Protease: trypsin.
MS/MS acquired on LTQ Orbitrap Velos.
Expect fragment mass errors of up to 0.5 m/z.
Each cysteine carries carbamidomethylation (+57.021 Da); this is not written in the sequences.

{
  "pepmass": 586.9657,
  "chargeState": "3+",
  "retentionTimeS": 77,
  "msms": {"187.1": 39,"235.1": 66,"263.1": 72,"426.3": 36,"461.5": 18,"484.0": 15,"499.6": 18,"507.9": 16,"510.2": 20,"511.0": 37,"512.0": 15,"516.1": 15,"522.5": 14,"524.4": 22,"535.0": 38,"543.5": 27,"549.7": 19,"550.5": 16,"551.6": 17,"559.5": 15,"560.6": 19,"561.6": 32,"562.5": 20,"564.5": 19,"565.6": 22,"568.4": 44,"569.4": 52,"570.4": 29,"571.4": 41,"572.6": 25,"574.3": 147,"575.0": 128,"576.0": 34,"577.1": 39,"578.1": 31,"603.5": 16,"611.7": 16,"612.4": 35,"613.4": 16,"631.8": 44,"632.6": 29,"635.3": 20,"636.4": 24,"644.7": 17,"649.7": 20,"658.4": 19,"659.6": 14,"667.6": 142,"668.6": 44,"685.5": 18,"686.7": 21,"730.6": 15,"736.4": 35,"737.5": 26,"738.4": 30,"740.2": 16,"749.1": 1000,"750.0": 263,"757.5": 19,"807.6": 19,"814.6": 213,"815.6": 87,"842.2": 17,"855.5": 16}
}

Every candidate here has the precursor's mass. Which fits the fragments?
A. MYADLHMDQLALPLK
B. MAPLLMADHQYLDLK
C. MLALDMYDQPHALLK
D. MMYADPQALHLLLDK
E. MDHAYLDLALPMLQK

Which one? D, MMYADPQALHLLLDK. Number of matched b and y ions: 2 for A, 6 for B, 6 for C, 11 for D and 5 for E.

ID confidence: near certain, 99%
Peak assignments: 738.4 y6+, 574.3 y10++, 667.6 y12++, 749.1 y13++, 814.6 y14++, 263.1 b2+, 612.4 b5+, 636.4 b11++, 235.1 a2+, 613.4 b5+ M+1